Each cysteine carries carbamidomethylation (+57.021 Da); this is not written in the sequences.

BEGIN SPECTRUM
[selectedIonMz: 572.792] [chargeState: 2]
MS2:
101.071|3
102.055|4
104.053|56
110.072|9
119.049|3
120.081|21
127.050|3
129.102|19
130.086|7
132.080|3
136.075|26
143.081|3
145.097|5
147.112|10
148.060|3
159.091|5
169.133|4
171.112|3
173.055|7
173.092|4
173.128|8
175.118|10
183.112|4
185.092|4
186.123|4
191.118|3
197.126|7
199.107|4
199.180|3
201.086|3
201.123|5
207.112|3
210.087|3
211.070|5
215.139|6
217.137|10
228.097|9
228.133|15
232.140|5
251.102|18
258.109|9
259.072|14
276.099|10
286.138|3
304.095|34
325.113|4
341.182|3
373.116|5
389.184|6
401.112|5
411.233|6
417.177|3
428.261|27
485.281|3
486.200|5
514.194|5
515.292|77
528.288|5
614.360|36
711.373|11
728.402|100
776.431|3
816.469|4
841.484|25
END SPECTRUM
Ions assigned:
175.118: y1
232.140: y2
428.261: y4
515.292: y5
614.360: y6
728.402: y7
841.484: y8
173.055: b2
304.095: b3
417.177: b4
411.233: y4-NH3
711.373: y7-NH3
514.194: b5-NH3
276.099: a3
389.184: a4
169.133: internal PV-CO
185.092: internal SP
197.126: internal PV
228.133: internal IN
341.182: internal SPVG
104.053: imm(M)
Candidate peptides:
1. N[Deamidated]GMINVSPVGR: 0.98
Elemental formula: C47H81N15O16S | Matched intensity: 62% | Bonds covered: 8 of 10 | Observed mass: 1143.569 Da | Order taken from the database: N1-G2, P8-V9

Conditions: Origin (species): Saccharomycopsis capsularis. Sample details: strain: Y-17639; genotype: wild type; material: cells; medium: YM agar; time: 24 days; condition: sporulation. The enzyme used for digestion was trypsin. Spectrometer: Q Exactive. Where isotope peaks gave a fragment's charge, it was converted to its singly charged m/z.